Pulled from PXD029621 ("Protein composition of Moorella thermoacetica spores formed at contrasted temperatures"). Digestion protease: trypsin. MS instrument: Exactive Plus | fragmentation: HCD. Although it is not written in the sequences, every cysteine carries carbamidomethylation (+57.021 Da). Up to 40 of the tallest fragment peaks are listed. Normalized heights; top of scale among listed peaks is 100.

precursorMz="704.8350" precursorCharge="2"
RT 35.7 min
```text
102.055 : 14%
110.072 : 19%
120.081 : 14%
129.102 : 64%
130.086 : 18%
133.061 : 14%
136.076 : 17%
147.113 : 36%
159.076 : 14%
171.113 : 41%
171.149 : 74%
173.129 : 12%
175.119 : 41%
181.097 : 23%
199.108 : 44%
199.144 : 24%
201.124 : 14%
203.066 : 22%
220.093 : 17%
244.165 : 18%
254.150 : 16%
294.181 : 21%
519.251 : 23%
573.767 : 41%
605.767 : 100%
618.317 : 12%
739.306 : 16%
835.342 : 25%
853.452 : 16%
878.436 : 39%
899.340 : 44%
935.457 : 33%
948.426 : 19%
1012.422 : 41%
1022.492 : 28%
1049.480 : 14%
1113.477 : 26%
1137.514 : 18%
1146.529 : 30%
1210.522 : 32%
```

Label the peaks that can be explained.
147.113 y1+
739.306 y6+
899.340 y7+
1012.422 y8+
1113.477 y9+
1210.522 y10+
605.767 y10++
199.144 b2+
129.102 y1-H2O+
130.086 y1-NH3+
835.342 y7-CH4SO+
948.426 y8-CH4SO+
1049.480 y9-CH4SO+
1146.529 y10-CH4SO+
573.767 y10-CH4SO++
171.149 a2+
102.055 imm(E)

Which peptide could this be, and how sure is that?
* VVPTLCEM(ox)CGVK: 99%

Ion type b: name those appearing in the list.
b2.

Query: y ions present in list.
y1, y6, y7, y8, y9 and y10.

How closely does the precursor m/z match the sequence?
Calculation gives m/z 704.8353, hence an error of -0.4 ppm.

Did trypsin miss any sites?
Missed sites: 0.